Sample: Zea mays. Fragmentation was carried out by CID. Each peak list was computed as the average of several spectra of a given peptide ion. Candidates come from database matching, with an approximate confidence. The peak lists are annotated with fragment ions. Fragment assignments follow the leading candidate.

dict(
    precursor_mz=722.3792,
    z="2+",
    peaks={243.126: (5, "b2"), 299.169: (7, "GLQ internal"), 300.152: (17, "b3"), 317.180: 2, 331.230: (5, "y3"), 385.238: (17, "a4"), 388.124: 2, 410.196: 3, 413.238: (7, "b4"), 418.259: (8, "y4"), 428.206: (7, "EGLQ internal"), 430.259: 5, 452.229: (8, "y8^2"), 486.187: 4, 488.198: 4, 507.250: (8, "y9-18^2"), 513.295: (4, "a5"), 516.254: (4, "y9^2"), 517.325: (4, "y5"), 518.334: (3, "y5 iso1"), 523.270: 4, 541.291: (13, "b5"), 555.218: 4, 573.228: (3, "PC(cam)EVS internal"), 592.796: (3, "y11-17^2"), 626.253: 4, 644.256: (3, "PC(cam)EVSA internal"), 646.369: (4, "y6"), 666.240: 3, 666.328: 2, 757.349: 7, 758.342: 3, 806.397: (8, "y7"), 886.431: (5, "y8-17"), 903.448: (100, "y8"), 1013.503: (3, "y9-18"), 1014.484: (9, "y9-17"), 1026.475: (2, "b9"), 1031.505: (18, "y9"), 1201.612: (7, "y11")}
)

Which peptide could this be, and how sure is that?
{"LEGLQPC(cam)EVSALK": "99%"}

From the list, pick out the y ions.
y3, y4, y5, y6, y7, y8, y9 and y11.

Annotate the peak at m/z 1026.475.
The ion at m/z 1026.475 is b9, corresponding to the first 9 residues (LEGLQPCEV), charge 1+.

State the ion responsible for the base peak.
m/z 903.448, ion y8, the last 8 residues (PCEVSALK), charge 1+.